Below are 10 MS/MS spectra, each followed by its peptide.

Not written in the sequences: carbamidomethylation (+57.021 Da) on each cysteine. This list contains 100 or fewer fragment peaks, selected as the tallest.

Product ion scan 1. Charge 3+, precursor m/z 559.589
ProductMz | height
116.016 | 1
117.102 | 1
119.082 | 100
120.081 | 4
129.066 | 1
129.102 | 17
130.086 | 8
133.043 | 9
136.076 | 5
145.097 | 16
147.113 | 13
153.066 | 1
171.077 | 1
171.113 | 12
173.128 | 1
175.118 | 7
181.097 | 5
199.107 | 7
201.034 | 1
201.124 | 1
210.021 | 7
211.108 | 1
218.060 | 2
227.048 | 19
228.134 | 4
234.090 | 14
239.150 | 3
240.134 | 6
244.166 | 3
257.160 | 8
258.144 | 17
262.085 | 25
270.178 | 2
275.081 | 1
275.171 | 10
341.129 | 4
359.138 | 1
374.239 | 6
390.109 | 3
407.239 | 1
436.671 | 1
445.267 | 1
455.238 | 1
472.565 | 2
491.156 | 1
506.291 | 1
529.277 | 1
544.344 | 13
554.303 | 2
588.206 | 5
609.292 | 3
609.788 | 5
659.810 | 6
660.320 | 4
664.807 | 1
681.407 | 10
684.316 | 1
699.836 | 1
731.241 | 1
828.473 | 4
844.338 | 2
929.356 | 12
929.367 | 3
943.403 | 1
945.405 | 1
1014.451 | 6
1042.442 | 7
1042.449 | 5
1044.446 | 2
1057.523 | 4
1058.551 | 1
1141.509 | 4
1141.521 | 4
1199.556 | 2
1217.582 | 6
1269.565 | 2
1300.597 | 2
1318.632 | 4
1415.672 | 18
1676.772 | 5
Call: TCPTCNDFHGLVQK (firm)
Modifications: only the fixed ones | Observed mass: 1675.745 Da | Stretches of unproven order: T1-C2, N6-D7
Fragment annotation: 262.085 b2, 1415.672 y12, 129.102 y1-H2O, 258.144 y2-NH3, 234.090 a2, 147.113 y1, 544.344 y5, 681.407 y6, 275.171 y2, 133.043 imm(C(cam)), 257.160 y2-H2O, 130.086 y1-NH3, 1217.582 y10, 659.810 y11^2, 374.239 y3, 588.206 int PTCND, 609.788 y10^2 M+1, 828.473 y7, 341.129 b3-H2O, 120.081 imm(F), 1318.632 y11, 609.292 y10^2, 244.166 y4^2, 390.109 int CND, 1199.556 y10-H2O, 1300.597 y11-H2O, 472.565 y12^3, 359.138 b3, 455.238 int FHGL, 407.239 int HGLV, 699.836 y12-NH3^2, 529.277 y9^2, 491.156 int TCND

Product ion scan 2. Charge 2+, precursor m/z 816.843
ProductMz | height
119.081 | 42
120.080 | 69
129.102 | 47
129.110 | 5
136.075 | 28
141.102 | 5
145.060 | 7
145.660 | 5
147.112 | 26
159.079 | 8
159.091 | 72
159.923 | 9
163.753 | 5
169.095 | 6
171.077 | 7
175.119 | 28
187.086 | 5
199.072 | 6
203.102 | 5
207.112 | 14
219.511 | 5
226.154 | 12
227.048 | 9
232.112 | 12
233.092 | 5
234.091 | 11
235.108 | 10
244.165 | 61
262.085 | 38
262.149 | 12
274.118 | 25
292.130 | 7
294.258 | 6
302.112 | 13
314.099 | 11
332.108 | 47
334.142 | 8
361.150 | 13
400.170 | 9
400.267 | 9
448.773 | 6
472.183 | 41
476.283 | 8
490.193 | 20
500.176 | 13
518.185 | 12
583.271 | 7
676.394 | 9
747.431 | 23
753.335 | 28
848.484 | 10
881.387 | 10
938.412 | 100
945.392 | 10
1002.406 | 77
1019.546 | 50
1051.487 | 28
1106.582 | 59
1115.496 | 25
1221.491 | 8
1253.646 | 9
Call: ESDWLGQSM[+15.9949]FTCR (firm)
Modifications: oxidation on M9 | Observed mass: 1631.671 Da | Stretches of unproven order: E1-D3, Q7-M9, F10-C12
Fragment annotation: 938.412 y8-CH4SO, 1002.406 y8, 159.091 imm(W), 120.080 imm(F), 332.108 b3, 175.119 y1, 753.335 y6-CH4SO, 1115.496 y9, 490.193 a4, 500.176 b4-H2O, 518.185 b4, 314.099 b3-H2O, 945.392 y7, 881.387 y7-CH4SO, 583.271 y4, 199.072 b2-H2O

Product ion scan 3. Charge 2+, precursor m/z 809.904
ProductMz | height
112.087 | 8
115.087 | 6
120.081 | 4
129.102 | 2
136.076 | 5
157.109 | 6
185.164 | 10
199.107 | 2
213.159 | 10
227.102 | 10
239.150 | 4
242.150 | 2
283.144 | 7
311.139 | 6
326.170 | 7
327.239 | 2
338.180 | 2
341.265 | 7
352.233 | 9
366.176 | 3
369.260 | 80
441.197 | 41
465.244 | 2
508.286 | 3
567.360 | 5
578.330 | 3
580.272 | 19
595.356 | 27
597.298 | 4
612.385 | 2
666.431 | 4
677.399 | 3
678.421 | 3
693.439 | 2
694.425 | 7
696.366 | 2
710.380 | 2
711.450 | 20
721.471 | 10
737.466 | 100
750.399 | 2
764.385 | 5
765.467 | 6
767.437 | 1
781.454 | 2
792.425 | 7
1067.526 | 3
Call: YFLQTTTPLDYEK (good)
Modifications: none | Observed mass: 1617.793 Da | Stretches of unproven order: Y1-F2, L3-Q4, P8-K13
Fragment annotation: 283.144 a2, 311.139 b2, 136.076 imm(Y), 764.385 y6, 120.081 imm(F), 1067.526 y9, 129.102 y1-H2O

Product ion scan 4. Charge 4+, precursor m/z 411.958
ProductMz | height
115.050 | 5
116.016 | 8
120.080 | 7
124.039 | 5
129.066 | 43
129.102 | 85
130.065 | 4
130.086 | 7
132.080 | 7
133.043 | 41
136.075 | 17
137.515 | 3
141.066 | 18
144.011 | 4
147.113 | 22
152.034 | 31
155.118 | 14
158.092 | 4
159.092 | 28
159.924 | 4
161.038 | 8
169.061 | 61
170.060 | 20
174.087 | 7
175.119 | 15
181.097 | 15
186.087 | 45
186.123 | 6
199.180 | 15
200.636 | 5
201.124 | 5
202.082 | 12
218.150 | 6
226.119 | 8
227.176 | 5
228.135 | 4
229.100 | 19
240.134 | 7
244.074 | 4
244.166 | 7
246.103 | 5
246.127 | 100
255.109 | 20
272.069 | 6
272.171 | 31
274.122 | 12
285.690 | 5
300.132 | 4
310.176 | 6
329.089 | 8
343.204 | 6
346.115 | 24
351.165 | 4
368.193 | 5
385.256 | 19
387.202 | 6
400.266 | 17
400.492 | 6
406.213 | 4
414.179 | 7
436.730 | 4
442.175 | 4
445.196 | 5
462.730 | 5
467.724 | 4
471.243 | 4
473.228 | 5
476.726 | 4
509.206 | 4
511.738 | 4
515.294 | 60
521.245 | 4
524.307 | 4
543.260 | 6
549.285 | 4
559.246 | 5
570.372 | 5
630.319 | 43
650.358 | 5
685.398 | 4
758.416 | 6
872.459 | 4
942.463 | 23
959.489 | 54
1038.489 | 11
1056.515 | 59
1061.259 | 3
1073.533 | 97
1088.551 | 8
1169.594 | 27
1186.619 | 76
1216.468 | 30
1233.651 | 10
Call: GQCIINSNKDDRPK (firm)
Modifications: only the fixed ones | Observed mass: 1643.803 Da | Stretches of unproven order: G1-Q2
Fragment annotation: 246.127 int CI-CO, 1073.533 y9, 129.102 y1-H2O, 1186.619 y10, 169.061 b2-NH3, 515.294 y4, 1056.515 y9-NH3, 959.489 y8, 186.087 b2, 630.319 y5, 133.043 imm(C(cam)), 1169.594 y10-NH3, 346.115 b3, 942.463 y8-NH3, 147.113 y1, 400.266 y3, 199.180 int II-CO, 202.082 int NS, 274.122 int CI, 329.089 b3-NH3, 174.087 int NS-CO, 244.166 y2, 130.086 y1-NH3, 758.416 y6, 227.176 int II, 200.636 y3^2, 650.358 y11^2, 436.730 y7^2, 158.092 a2, 442.175 b4-NH3, 228.135 int IN, 471.243 y8-H2O^2, 872.459 y7

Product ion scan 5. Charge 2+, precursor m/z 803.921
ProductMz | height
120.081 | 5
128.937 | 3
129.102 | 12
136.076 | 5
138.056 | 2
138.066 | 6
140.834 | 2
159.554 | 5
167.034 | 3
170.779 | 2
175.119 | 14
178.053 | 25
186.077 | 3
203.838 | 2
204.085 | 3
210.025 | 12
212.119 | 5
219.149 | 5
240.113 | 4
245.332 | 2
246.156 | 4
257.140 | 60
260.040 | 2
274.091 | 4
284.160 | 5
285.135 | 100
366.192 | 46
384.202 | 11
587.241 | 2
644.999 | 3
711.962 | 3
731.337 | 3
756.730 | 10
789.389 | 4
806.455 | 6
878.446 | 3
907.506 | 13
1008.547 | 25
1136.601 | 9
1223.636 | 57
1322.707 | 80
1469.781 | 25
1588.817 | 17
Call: HFVSQTTGNLYIAR (firm)
Modifications: none | Observed mass: 1605.827 Da | Stretches of unproven order: G8-I12
Fragment annotation: 285.135 b2, 1322.707 y12, 257.140 a2, 1223.636 y11, 366.192 b3-H2O, 1469.781 y13, 1008.547 y9, 175.119 y1, 907.506 y8, 384.202 b3, 1136.601 y10, 806.455 y7, 120.081 imm(F), 136.076 imm(Y), 246.156 y2

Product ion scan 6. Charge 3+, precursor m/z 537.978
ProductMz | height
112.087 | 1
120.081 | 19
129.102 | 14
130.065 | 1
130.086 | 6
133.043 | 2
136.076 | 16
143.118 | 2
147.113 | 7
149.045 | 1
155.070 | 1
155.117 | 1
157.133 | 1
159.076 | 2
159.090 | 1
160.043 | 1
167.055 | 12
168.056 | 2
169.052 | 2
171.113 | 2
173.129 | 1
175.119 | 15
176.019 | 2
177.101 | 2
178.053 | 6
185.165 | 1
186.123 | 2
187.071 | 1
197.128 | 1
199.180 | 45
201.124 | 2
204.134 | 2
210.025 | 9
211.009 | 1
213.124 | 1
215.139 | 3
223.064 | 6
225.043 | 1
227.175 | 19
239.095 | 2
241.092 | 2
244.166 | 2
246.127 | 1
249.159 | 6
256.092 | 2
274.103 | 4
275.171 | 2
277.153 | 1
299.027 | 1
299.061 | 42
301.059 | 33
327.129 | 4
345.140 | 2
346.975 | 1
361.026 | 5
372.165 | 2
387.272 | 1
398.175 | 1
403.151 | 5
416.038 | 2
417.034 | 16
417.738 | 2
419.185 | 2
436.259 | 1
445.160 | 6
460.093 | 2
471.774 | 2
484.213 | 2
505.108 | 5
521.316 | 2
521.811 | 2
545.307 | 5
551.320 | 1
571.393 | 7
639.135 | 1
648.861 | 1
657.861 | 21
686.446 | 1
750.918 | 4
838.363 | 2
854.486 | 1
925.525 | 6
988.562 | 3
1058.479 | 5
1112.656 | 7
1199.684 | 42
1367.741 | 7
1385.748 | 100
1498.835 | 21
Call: LLADSAVAGLRPVSSR (firm)
Modifications: none | Observed mass: 1610.912 Da | Stretches of unproven order: G9-R11, P12-S15
Fragment annotation: 1385.748 y14, 199.180 a2, 1199.684 y12, 657.861 y13^2, 1498.835 y15, 227.175 b2, 175.119 y1, 1112.656 y11, 1367.741 y14-H2O, 925.525 y9-NH3, 545.307 y5, 274.103 int ADS, 521.316 y10^2, 471.774 y9^2, 256.092 int ADS-H2O, 345.140 int ADSA, 159.076 int SA, 171.113 int AV, 143.118 int AV-CO, 112.087 imm(R-NH3), 854.486 y8-NH3, 187.071 int AD, 197.128 int PV, 648.861 y13-H2O^2, 436.259 y8^2

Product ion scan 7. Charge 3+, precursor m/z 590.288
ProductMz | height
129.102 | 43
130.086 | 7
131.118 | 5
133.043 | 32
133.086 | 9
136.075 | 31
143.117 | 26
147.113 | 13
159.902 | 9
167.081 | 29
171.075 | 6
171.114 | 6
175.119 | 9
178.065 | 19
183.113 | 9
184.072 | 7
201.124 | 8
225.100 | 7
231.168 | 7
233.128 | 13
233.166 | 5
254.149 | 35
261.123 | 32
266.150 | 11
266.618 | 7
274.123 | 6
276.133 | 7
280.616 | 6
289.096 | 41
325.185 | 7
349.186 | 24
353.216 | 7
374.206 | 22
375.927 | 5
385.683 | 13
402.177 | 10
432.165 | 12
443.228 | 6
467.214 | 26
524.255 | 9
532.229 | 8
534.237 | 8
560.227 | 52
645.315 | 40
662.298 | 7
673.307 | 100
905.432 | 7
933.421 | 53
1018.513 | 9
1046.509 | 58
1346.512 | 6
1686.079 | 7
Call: CRDQLPYICQFGIV (firm)
Modifications: only the fixed ones | Observed mass: 1767.842 Da | Stretches of unproven order: C1-D3, C9-G12, I13-V14
Fragment annotation: 673.307 b5, 1046.509 b8, 933.421 b7, 560.227 b4, 289.096 int CQ, 645.315 a5, 133.043 a1, 261.123 int PY, 136.075 imm(Y), 467.214 b7^2, 143.117 int GI-CO, 374.206 int LPY, 233.128 int PY-CO, 385.683 b6^2, 432.165 b3, 402.177 int ICQ, 1018.513 a8, 534.237 int PYIC, 532.229 a4, 905.432 a7, 662.298 int PYICQ, 231.168 y2, 276.133 int QF, 171.114 int GI, 280.616 b4^2, 274.123 int IC

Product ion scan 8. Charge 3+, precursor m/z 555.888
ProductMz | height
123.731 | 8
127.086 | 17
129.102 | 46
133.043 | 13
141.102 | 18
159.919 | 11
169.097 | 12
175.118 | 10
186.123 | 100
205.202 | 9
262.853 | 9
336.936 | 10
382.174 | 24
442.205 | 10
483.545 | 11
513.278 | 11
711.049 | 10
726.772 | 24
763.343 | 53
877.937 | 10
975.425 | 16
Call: NVDDCSPDPCHHGR (good)
Modifications: only the fixed ones | Observed mass: 1664.642 Da | Stretches of unproven order: N1-V2, D3-S6, P7-D8, P9-G13
Fragment annotation: 186.123 a2, 763.343 y6, 382.174 y6^2, 726.772 y12^2, 975.425 y8, 133.043 imm(C(cam)), 175.118 y1

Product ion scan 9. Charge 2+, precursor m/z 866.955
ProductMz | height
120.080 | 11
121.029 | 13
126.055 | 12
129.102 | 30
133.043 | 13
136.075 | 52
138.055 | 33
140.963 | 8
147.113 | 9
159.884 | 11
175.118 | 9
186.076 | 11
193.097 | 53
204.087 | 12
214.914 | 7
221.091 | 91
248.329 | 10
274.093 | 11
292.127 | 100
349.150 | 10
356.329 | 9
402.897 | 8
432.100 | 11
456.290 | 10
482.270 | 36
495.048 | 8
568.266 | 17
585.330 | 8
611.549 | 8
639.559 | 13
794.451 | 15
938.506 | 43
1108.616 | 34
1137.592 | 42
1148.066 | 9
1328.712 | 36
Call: GYAIGYGIGSPHAQTIK (good)
Modifications: none | Observed mass: 1731.895 Da | Stretches of unproven order: G1-Y2, G5-Y6, G7-I8, G9-S10, P11-I16
Fragment annotation: 292.127 b3, 221.091 b2, 193.097 a2, 136.075 imm(Y), 938.506 y9, 1328.712 y13, 1108.616 y11, 129.102 y1-H2O, 794.451 y7, 147.113 y1

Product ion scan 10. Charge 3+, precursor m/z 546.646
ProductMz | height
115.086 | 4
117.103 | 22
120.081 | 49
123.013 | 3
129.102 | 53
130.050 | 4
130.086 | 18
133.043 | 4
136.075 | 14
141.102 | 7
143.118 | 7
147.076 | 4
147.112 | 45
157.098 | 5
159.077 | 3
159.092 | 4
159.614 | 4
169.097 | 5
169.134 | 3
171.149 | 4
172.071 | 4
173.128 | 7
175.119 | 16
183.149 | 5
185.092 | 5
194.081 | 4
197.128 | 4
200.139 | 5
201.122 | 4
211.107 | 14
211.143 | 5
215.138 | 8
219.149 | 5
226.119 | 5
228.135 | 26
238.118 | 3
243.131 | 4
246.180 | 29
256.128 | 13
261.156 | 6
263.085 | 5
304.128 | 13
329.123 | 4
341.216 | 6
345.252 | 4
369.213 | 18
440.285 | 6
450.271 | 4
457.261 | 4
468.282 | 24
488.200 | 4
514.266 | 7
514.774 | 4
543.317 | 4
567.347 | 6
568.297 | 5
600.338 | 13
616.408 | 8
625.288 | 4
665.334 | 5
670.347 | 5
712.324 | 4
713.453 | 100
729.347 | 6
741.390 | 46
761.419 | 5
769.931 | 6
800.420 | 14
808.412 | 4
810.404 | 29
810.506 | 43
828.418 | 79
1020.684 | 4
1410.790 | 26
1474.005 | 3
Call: VQLREDSPPGTLVVK (firm)
Modifications: none | Observed mass: 1636.916 Da | Stretches of unproven order: R4-D6, P9-L12
Fragment annotation: 713.453 y7, 828.418 b7, 129.102 y1-H2O, 741.390 b6, 147.112 y1, 810.506 y8, 810.404 b7-H2O, 246.180 y2, 228.135 b2, 1410.790 y13, 468.282 int PGTLV, 130.086 y1-NH3, 369.213 int PGTL, 211.107 b2-NH3, 800.420 a7, 256.128 int PGT, 215.138 int TL, 173.128 y3^2, 567.347 int PGTLVV, 341.216 b3, 769.931 y14^2, 200.139 a2, 761.419 y14-NH3^2, 185.092 int SP, 157.098 int SP-CO, 345.252 y3, 197.128 int TL-H2O, 238.118 int PGT-H2O, 159.077 int GT

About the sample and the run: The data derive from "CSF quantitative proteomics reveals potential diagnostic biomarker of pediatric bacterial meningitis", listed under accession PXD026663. Biological source: Homo sapiens. Label-free proteomics of cerebrospinal fluid from children with bacterial meningitis, viral meningitis and non-infected hospital controls. The aim is to find proteins that distinguish bacterial meningitis from the other groups as diagnostic biomarkers. Cleaved with trypsin. Analysis was carried out on Q Exactive. Where isotope peaks gave a fragment's charge, it was converted to its singly charged m/z.